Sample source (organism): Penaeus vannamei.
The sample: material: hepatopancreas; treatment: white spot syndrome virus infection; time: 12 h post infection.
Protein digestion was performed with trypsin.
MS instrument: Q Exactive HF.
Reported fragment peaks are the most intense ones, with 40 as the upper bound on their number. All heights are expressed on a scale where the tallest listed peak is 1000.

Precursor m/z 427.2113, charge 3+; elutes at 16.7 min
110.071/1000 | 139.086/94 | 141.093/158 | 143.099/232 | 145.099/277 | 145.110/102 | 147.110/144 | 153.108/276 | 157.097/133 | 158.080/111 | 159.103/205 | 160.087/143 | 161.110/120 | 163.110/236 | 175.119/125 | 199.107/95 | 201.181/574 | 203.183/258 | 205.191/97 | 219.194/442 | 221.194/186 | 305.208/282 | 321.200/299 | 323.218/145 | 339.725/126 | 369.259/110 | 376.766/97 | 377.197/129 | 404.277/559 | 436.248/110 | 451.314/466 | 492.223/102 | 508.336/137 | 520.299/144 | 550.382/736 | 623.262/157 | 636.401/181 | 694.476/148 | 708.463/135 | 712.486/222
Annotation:
175.119  y1
377.197  y3
492.223  y4
623.262  y5
520.299  b2
110.071  immonium H
Possible sequences: {"(itraq8)-SQHMDAMR": 0.80}